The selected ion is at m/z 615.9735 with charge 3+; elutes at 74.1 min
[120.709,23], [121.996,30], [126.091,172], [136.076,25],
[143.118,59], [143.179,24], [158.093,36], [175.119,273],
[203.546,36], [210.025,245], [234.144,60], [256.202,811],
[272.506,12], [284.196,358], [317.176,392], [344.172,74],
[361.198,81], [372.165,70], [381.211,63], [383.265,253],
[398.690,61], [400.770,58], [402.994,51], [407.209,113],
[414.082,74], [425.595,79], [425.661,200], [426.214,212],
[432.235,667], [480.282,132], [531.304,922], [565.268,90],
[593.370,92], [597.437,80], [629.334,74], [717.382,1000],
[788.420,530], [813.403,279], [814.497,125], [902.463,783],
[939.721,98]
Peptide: K(ac)IVSDGNGMNAWVAWR
Confidence in the match: fairly confident
Elemental formula: C82H124N24O23S
Monoisotopic mass: 1844.8992 Da
Explained intensity: 75%
Bonds covered: 10 of 15
Order not shown by the fragments: K1-I2, S4-G8
Fragment annotation: 717.382 [y5] | 531.304 [y4] | 256.202 [a2] | 902.463 [y7] | 432.235 [y3] | 788.420 [y6] | 284.196 [b2] | 813.403 [b8] | 175.119 [y1] | 383.265 [b3] | 126.091 [imm(K(ac)-NH3)] | 407.209 [b8^2+] | 565.268 [b11^2+] | 361.198 [y2] | 344.172 [y2-NH3] | 372.165 [int NAW] | 143.118 [a1] | 158.093 [y1-NH3]

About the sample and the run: The study covers Homo sapiens and Mus musculus. Digestion was done with trypsin. Instrument: Q Exactive.